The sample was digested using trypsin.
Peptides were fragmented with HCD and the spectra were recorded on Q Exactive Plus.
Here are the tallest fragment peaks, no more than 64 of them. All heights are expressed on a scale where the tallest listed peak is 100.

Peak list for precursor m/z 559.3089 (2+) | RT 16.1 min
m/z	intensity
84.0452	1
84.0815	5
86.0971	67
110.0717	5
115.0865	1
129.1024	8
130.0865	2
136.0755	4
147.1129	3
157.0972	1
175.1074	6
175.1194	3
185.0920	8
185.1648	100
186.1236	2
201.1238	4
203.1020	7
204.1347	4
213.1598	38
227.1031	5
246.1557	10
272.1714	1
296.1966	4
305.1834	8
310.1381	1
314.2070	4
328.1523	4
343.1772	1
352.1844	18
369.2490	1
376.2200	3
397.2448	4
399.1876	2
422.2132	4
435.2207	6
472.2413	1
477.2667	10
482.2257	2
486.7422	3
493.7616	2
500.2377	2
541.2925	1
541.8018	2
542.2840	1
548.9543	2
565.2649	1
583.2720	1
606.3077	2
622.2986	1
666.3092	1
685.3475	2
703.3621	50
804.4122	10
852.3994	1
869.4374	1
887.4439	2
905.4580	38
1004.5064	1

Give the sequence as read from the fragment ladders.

The precursor sits at m/z 559.3089 with charge 2+, so the neutral mass is 1116.603 Da.

y series | from C-terminus | start H2O + H+ (19.018):
y1 147.1129: +128.0951 = K
y2 204.1347: +57.0218 = G
y3 305.1834: +101.0487 = T
y4 376.2200: +71.0366 = A
y5 477.2667: +101.0467 = T
y6 606.3077: +129.0410 = E
y7 703.3621: +97.0544 = P
y8 804.4122: +101.0501 = T
y9 905.4580: +101.0458 = T
Interval from the last y ion to the full peptide (MH+): 212.15 = possibly L/I + V (order not shown)

In the b series, reading runs from the N-terminus and begins at a proton (1.007):
b2 213.1598: +212.1525 = possibly L/I + V (order not shown)
b3 314.2070: +101.0472 = T

The steps fix (212.1525 Da)TTPETATGK, where a mass stands for residues that they leave open.

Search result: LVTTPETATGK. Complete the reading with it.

The gap of 212.1525 is LV, calculated 212.152.
Whole peptide: calculated 1116.603 Da, measured 1116.603.

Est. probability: 0.99
Peak labels:
| m/z | ion |
|---|---|
| 185.16 | a2 |
| 86.10 | imm. L/I |
| 703.36 | y7 |
| 213.16 | b2 |
| 905.46 | y9 |
| 352.18 | y7(2+) |
| 477.27 | y5 |
| 804.41 | y8 |
| 129.10 | y1-H2O |
| 185.09 | int TT-H2O |
| 305.18 | y3 |
| 203.10 | int TT |
| 175.11 | int TT-CO |
| 84.08 | imm. K-NH3 |
| 227.10 | int PE |
| 314.21 | b3 |
| 296.20 | b3-H2O |
| 397.24 | b4-H2O |
| 204.13 | y2 |
| 201.12 | int VT |
| 328.15 | int TPE |
| 147.11 | y1 |
| 376.22 | y4 |
| 399.19 | int PETA |
| 887.44 | y9-H2O |
| 685.35 | y7-H2O |
| 130.09 | y1-NH3 |
| 606.31 | y6 |
| 500.24 | int PETAT |
| 493.76 | y10-H2O(2+) |
| 186.12 | y2-H2O |
| 84.05 | imm. E-H2O |
| 310.14 | int TPE-H2O |
| 343.18 | y7-H2O(2+) |